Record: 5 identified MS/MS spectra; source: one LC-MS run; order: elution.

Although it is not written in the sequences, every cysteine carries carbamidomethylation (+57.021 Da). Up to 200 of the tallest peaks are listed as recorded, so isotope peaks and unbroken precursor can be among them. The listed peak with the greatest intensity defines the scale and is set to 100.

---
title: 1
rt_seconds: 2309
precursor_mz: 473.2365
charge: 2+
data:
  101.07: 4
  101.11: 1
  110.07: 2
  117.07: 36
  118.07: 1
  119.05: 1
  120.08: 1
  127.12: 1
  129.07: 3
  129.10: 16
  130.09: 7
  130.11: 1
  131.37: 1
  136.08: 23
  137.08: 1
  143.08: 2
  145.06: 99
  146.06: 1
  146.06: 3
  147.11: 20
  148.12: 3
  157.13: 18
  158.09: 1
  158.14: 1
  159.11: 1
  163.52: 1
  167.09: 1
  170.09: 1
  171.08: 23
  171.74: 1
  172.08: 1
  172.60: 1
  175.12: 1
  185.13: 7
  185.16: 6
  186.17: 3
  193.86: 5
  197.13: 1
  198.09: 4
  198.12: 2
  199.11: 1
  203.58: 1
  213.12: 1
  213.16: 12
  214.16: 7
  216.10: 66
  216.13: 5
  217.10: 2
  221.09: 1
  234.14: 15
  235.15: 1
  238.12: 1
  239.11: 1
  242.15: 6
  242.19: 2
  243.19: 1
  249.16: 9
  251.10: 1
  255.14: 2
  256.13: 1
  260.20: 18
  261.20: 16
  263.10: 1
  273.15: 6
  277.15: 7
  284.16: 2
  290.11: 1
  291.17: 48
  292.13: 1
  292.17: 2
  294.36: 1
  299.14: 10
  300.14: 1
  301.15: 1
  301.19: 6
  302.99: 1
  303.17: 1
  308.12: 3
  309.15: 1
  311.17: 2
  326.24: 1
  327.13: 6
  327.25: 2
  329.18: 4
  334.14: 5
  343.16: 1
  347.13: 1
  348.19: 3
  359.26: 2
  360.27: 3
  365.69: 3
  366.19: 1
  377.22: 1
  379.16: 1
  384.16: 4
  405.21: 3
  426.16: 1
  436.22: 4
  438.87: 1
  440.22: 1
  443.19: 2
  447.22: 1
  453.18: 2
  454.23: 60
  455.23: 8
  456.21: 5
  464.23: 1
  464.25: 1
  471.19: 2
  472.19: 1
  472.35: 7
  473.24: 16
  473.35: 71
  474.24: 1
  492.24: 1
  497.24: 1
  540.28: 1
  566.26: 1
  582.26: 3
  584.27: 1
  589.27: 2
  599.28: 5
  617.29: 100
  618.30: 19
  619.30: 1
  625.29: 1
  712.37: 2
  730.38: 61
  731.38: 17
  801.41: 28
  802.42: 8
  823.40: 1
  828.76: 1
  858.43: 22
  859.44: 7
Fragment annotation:
internal GA-CO: 101.07
immonium K: 101.11
a2: 117.07
a2 13C: 118.07
internal GA: 129.07
y1-H2O: 129.10
y1-NH3: 130.09
y1-H2O 13C: 130.11
immonium Y: 136.08
immonium Y 13C: 137.08
b2: 145.06
b2 13C: 146.06
y1: 147.11
y1 13C: 148.12
internal AL-CO: 157.13
internal AL-CO 13C: 158.14
internal AL: 185.13
b3-H2O: 198.09
b3: 216.10
y2-H2O: 216.13
b3 13C: 217.10
internal YG: 221.09
y2: 234.14
y2 13C: 235.15
internal GAL: 242.15
internal LY-CO: 249.16
y3-H2O: 273.15
internal LY: 277.15
internal YGS-H2O: 290.11
y3: 291.17
y3 13C: 292.17
internal YY-CO: 299.14
internal YY-CO 13C: 300.14
a4: 301.19
internal YGS: 308.12
y5^2: 309.15
b4-H2O: 311.17
internal YY: 327.13
b4: 329.18
internal ALY: 348.19
y6^2: 365.69
y6^2 13C: 366.19
internal YYG: 384.16
internal GALY: 405.21
y4-H2O: 436.22
internal LYY: 440.22
y4: 454.23
y4 13C: 455.23
precursor-H2O^2: 464.23
a5: 464.25
internal YYGS: 471.19
internal YYGS 13C: 472.19
b5: 492.24
internal LYYG: 497.24
y5-H2O: 599.28
y5: 617.29
y5 13C: 618.30
y5 13C2: 619.30
y6-H2O: 712.37
y6: 730.38
y6 13C: 731.38
y7: 801.41
y7 13C: 802.42
y8: 858.43
y8 13C: 859.44
Potential peptides:
  SGALYYGSK (high, 99%)

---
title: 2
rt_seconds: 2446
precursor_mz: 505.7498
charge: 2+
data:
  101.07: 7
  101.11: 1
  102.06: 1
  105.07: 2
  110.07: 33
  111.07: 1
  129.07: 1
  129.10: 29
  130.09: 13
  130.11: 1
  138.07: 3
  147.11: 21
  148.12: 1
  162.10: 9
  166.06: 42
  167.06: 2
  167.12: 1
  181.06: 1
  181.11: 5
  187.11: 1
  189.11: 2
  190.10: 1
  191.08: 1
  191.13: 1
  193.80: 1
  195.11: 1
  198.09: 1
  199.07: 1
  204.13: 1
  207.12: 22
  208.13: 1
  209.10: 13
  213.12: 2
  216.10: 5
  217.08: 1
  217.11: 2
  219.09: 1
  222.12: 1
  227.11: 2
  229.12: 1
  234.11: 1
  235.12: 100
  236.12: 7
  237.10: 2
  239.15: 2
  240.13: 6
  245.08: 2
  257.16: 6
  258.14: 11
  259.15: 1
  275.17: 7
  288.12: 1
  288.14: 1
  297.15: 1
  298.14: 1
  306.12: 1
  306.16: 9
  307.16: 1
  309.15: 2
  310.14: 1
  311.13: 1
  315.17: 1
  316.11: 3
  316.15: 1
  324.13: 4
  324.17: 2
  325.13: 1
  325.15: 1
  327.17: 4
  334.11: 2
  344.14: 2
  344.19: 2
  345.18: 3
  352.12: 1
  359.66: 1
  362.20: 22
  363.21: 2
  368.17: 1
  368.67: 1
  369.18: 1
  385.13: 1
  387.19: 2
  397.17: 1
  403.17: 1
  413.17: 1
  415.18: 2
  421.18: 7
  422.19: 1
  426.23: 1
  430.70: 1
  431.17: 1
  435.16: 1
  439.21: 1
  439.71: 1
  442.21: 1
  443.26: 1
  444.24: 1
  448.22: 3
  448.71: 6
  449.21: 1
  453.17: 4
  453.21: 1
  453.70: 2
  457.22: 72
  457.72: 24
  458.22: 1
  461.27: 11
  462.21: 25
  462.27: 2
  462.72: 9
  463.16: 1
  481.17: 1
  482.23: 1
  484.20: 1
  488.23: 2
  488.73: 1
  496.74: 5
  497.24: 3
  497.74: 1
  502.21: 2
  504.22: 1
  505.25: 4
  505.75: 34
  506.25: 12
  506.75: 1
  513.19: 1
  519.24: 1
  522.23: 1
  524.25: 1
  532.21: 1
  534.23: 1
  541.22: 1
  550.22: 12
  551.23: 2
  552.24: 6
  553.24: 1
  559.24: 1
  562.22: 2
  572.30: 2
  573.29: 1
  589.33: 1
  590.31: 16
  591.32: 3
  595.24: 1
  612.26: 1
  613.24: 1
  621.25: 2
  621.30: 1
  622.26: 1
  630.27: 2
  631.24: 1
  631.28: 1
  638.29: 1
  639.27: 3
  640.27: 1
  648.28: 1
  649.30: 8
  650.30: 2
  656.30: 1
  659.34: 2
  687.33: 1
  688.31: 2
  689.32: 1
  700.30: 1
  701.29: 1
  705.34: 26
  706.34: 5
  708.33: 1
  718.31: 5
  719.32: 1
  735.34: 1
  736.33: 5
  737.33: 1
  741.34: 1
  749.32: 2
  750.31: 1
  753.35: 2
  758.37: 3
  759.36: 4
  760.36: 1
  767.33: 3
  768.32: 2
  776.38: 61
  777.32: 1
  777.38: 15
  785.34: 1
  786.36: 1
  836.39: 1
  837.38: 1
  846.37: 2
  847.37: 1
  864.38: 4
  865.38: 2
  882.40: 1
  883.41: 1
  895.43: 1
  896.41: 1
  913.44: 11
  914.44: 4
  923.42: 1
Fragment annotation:
immonium Q: 101.07
immonium K: 101.11
immonium E: 102.06
immonium H: 110.07
immonium H 13C: 111.07
y1-H2O: 129.10
y1-NH3: 130.09
y1-H2O 13C: 130.11
y1: 147.11
y1 13C: 148.12
internal HA-CO: 181.11
internal VS: 187.11
internal SQ-H2O: 198.09
a2: 207.12
a2 13C: 208.13
internal HA: 209.10
internal SQ: 216.10
internal N(deam)E-CO: 217.08
b2-H2O: 217.11
internal EV: 229.12
b2: 235.12
b2 13C: 236.12
internal N(deam)E: 245.08
y2-H2O: 257.16
y2-NH3: 258.14
y2-NH3 13C: 259.15
y2: 275.17
b3-H2O: 288.14
internal VSQ-H2O: 297.15
b3: 306.16
b3 13C: 307.16
internal VSQ: 315.17
internal AN(deam)E: 316.11
b6-H2O^2: 316.15
internal HAN(deam): 324.13
internal HAN(deam) 13C: 325.13
b6^2: 325.15
internal N(deam)EV: 344.14
y3-H2O: 344.19
y3-NH3: 345.18
b7-H2O^2: 359.66
y3: 362.20
y3 13C: 363.21
b7^2: 368.67
b4-H2O: 403.17
internal AN(deam)EV: 415.18
b4: 421.18
b4 13C: 422.19
internal N(deam)EVS: 431.17
y4-H2O: 443.26
y4-NH3: 444.24
y8-H2O^2: 448.22
y8-NH3^2: 448.71
y8-NH3^2 13C: 449.21
internal HAN(deam)E: 453.17
y8^2: 457.22
y8^2 13C: 457.72
y8^2 13C2: 458.22
y4: 461.27
y4 13C: 462.27
precursor-H2O^2: 496.74
precursor-NH3^2: 497.24
precursor-NH3^2 13C: 497.74
precursor^2: 505.75
precursor^2 13C: 506.25
precursor^2 13C2: 506.75
a5: 522.23
b5-H2O: 532.21
b5: 550.22
b5 13C: 551.23
y5-H2O: 572.30
y5-NH3: 573.29
y5: 590.31
y5 13C: 591.32
a6: 621.30
b6: 649.30
b6 13C: 650.30
y6-H2O: 687.33
y6-NH3: 688.31
y6-NH3 13C: 689.32
y6: 705.34
y6 13C: 706.34
a7: 708.33
b7-H2O: 718.31
b7-H2O 13C: 719.32
b7: 736.33
b7 13C: 737.33
y7-H2O: 758.37
y7-NH3: 759.36
y7-NH3 13C: 760.36
y7: 776.38
y7 13C: 777.38
a8: 836.39
b8-H2O: 846.37
b8-H2O 13C: 847.37
b8: 864.38
y8-H2O: 895.43
y8-NH3: 896.41
y8: 913.44
y8 13C: 914.44
Potential peptides:
  PHAN(deam)EVSQK (high, 99%)

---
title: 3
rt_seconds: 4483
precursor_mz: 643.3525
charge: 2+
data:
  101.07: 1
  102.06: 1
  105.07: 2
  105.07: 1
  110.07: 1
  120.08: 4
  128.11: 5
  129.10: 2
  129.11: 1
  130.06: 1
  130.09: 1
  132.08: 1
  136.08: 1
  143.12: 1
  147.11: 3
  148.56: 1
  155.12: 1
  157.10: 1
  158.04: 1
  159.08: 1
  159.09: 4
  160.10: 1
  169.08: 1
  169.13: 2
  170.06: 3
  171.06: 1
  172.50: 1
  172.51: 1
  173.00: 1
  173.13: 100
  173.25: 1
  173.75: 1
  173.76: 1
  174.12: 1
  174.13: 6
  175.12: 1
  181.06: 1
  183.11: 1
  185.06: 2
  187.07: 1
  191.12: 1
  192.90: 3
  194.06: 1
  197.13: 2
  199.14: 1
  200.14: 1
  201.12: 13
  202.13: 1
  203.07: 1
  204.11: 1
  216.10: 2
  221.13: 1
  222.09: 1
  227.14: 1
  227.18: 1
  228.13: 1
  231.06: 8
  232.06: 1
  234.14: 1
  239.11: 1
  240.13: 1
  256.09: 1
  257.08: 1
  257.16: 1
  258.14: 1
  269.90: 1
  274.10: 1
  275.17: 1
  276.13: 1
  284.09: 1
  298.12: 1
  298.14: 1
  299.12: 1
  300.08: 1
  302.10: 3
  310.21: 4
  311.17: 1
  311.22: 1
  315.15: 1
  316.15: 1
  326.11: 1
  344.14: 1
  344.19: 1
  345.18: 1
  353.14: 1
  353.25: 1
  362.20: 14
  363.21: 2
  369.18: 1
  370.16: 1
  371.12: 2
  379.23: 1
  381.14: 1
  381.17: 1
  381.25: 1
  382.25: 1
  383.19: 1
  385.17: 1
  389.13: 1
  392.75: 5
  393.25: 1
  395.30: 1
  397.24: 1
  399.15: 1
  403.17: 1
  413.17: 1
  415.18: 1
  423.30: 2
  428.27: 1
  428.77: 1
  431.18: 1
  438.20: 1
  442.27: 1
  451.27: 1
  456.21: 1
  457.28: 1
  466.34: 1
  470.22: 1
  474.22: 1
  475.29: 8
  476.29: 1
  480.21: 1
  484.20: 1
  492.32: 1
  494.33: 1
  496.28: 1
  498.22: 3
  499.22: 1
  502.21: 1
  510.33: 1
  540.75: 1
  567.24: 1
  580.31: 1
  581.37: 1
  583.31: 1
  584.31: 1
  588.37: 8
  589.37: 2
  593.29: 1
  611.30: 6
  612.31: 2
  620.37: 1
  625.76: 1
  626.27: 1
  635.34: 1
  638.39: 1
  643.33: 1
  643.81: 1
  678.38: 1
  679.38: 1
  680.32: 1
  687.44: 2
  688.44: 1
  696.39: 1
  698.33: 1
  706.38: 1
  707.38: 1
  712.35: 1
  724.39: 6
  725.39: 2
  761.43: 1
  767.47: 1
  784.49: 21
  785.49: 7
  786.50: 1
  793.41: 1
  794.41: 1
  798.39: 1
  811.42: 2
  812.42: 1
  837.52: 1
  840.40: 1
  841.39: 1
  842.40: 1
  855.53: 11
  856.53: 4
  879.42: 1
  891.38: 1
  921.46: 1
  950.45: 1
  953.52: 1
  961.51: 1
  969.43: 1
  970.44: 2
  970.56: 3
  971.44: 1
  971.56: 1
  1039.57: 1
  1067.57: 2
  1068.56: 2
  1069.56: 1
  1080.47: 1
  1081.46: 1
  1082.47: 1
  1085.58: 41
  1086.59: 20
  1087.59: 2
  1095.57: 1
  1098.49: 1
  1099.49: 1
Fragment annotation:
immonium Q: 101.07
y1-H2O: 129.10
y1-NH3: 130.09
y1: 147.11
internal DA-CO: 159.08
internal PV-CO: 169.13
a2: 173.13
b2-H2O: 183.11
internal DA: 187.07
internal PV: 197.13
b2: 201.12
b2 13C: 202.13
internal N(deam)D-CO: 203.07
internal SQ: 216.10
internal LI: 227.18
internal N(deam)D: 231.06
internal N(deam)D 13C: 232.06
y2-H2O: 257.16
y2-NH3: 258.14
y2: 275.17
b3-H2O: 298.14
internal N(deam)DA: 302.10
internal PVL: 310.21
internal PVL 13C: 311.22
b3: 316.15
internal IN(deam)D: 344.14
y3-H2O: 344.19
y3-NH3: 345.18
y3: 362.20
y3 13C: 363.21
internal APVL: 381.25
internal APVL 13C: 382.25
internal DAPV: 383.19
y7^2: 392.75
y7^2 13C: 393.25
internal N(deam)DAP: 399.15
b4-H2O: 413.17
internal IN(deam)DA: 415.18
internal PVLI: 423.30
y8^2: 428.27
y8^2 13C: 428.77
b4: 431.18
internal LISQ: 442.27
y4-H2O: 457.28
a5: 474.22
y4: 475.29
y4 13C: 476.29
b5-H2O: 484.20
b5: 502.21
internal PVLIS: 510.33
y5: 588.37
y5 13C: 589.37
internal PVLISQ: 638.39
b7-H2O: 680.32
y6: 687.44
y6 13C: 688.44
b7: 698.33
y7-NH3: 767.47
y7: 784.49
y7 13C: 785.49
y7 13C2: 786.50
b8-H2O: 793.41
b8-H2O 13C: 794.41
b8: 811.42
b8 13C: 812.42
y8-H2O: 837.52
y8: 855.53
y8 13C: 856.53
y9-NH3: 953.52
y9: 970.56
y9 13C: 971.56
y10-H2O: 1067.57
y10-NH3: 1068.56
y10-NH3 13C: 1069.56
y10: 1085.58
y10 13C: 1086.59
y10 13C2: 1087.59
Potential peptides:
  SIN(deam)DAPVLISQK (high, 99%)

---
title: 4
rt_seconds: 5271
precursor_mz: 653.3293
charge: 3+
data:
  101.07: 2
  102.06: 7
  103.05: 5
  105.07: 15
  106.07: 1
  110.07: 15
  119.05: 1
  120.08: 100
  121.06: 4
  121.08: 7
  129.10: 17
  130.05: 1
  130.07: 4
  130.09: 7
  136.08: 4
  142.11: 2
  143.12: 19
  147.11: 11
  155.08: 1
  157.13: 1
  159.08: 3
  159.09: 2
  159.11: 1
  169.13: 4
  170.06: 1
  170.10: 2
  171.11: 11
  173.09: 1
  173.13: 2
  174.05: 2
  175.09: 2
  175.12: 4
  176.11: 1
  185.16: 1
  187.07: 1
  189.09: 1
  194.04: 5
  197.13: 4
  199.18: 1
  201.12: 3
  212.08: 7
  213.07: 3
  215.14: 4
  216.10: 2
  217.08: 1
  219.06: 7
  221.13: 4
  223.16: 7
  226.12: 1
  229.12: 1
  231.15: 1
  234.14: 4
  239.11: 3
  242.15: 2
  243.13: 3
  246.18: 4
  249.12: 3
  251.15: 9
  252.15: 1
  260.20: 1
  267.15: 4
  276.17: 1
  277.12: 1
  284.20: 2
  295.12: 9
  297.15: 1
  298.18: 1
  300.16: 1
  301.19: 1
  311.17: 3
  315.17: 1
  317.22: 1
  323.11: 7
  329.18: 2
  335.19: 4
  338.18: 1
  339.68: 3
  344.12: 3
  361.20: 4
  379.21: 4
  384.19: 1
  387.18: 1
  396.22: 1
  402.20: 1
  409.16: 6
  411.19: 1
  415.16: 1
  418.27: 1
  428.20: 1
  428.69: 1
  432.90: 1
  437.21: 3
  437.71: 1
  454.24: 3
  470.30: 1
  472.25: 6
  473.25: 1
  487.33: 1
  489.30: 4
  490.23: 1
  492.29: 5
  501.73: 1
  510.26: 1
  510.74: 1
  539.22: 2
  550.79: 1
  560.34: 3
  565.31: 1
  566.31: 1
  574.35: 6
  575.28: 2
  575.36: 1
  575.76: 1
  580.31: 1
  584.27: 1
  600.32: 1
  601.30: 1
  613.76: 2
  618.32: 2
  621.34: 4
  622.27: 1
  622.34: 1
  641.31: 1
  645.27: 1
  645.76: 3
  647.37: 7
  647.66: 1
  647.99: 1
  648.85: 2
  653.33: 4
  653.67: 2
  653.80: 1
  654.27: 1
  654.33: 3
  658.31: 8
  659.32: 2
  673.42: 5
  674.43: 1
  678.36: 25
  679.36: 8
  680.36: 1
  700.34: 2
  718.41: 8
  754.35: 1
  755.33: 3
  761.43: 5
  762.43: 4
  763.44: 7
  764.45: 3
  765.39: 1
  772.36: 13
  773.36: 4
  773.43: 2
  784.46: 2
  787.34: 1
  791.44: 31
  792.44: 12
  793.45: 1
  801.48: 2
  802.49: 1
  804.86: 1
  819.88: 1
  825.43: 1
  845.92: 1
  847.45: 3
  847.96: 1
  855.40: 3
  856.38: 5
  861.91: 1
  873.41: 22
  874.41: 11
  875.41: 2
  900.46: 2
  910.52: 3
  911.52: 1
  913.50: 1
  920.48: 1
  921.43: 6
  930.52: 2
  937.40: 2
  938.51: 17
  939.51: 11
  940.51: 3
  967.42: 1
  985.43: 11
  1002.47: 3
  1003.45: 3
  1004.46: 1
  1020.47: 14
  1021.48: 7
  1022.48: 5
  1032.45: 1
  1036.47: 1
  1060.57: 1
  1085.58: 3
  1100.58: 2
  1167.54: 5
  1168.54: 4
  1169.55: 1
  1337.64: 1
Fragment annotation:
immonium Q: 101.07
immonium E: 102.06
immonium H: 110.07
immonium F: 120.08
immonium F 13C: 121.08
y1-H2O: 129.10
y1-NH3: 130.09
internal GL-CO: 143.12
y1: 147.11
internal EG-CO: 159.08
internal GL: 171.11
internal EG: 187.07
internal TS: 189.09
internal LE-CO: 215.14
internal TN: 216.10
internal FT-CO: 221.13
a2: 223.16
y2: 234.14
internal HT: 239.11
internal LQ: 242.15
internal LE: 243.13
internal FT: 249.12
b2: 251.15
b2 13C: 252.15
internal LEG: 300.16
b5^2: 311.17
y3: 335.19
b6^2: 339.68
b3-H2O: 361.20
b3: 379.21
b7^2: 396.22
y8-H2O^2: 428.20
y8-NH3^2: 428.69
y8^2: 437.21
y8^2 13C: 437.71
y4-H2O: 454.24
y4: 472.25
y4 13C: 473.25
b4: 492.29
y9-H2O^2: 501.73
y9^2: 510.74
y10-NH3^2: 575.76
y10^2: 584.27
y5: 601.30
b5: 621.34
b5 13C: 622.34
precursor-NH3^3: 647.66
precursor-NH3^3 13C: 647.99
precursor^3: 653.33
y6: 658.31
y6 13C: 659.32
b6: 678.36
b6 13C: 679.36
b6 13C2: 680.36
y7-H2O: 754.35
y7-NH3: 755.33
a7: 763.44
a7 13C: 764.45
y7: 772.36
y7 13C: 773.36
b7-H2O: 773.43
b7: 791.44
b7 13C: 792.44
b7 13C2: 793.45
y8-H2O: 855.40
y8-NH3: 856.38
y8: 873.41
y8 13C: 874.41
y8 13C2: 875.41
a8: 910.52
a8 13C: 911.52
b8: 938.51
b8 13C: 939.51
b8 13C2: 940.51
y9-H2O: 1002.47
y9-NH3: 1003.45
y9-NH3 13C: 1004.46
y9: 1020.47
y9 13C: 1021.48
y9 13C2: 1022.48
b9: 1085.58
y10: 1167.54
y10 13C: 1168.54
y10 13C2: 1169.55
y12: 1337.64
Potential peptides:
  HLQLEGLFFTNGEHTSK (high, 99%)

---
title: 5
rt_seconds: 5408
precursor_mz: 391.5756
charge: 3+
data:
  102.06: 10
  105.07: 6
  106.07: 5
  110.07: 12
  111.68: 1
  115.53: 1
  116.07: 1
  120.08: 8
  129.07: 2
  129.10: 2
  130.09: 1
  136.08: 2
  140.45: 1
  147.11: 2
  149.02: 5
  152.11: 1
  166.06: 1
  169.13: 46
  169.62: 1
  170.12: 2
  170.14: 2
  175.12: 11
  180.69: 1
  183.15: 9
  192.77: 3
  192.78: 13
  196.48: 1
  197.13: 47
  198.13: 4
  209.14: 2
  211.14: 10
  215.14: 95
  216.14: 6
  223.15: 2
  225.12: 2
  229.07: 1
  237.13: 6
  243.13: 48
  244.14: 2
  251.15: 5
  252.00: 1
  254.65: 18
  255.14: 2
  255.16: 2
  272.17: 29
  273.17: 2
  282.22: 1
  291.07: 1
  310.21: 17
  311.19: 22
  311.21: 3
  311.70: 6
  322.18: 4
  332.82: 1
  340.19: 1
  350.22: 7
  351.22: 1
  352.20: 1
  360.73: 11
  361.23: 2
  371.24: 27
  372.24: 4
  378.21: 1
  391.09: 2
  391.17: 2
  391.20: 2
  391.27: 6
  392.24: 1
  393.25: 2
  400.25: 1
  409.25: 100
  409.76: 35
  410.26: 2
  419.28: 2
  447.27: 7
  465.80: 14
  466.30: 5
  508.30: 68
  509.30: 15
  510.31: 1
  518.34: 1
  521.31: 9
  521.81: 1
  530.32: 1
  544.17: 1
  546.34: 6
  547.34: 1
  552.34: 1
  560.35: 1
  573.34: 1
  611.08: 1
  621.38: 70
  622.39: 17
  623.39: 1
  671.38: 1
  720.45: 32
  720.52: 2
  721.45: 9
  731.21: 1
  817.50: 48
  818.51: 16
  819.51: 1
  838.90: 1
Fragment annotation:
immonium E: 102.06
immonium H: 110.07
internal PV-CO: 169.13
internal PV-CO 13C: 170.14
y1: 175.12
internal LP-CO: 183.15
internal PV: 197.13
internal PV 13C: 198.13
internal HV-CO: 209.14
internal LP: 211.14
a2: 215.14
a2 13C: 216.14
internal LH-CO: 223.15
b2-H2O: 225.12
internal HV: 237.13
b2: 243.13
b2 13C: 244.14
internal LH: 251.15
y4^2: 254.65
y2-NH3: 255.14
y4^2 13C: 255.16
y2: 272.17
y7^3: 273.17
internal LPV: 310.21
y5^2: 311.19
internal LPV 13C: 311.21
y5^2 13C: 311.70
internal ELP-H2O: 322.18
internal ELP: 340.19
internal VLH: 350.22
internal VLH 13C: 351.22
y6^2: 360.73
y6^2 13C: 361.23
y3: 371.24
y3 13C: 372.24
y7^2: 409.25
y7^2 13C: 409.76
y7^2 13C2: 410.26
internal PVLH: 447.27
y8^2: 465.80
y8^2 13C: 466.30
y4: 508.30
y4 13C: 509.30
y4 13C2: 510.31
y9-H2O^2: 521.31
y9-H2O^2 13C: 521.81
y9^2: 530.32
internal PVLHV: 546.34
internal PVLHV 13C: 547.34
b5: 552.34
y5: 621.38
y5 13C: 622.39
y5 13C2: 623.39
y6: 720.45
y6 13C: 721.45
y7: 817.50
y7 13C: 818.51
y7 13C2: 819.51
Potential peptides:
  LELPVLHVPR (high, 99%)

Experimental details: Sample from Homo sapiens. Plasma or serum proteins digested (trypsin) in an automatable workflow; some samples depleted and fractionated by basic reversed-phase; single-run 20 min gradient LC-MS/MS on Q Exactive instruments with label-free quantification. Sample conditions: extract: depleted plasma, basic reversed-phase peptide fraction; fraction: 5. Fragmentation: HCD.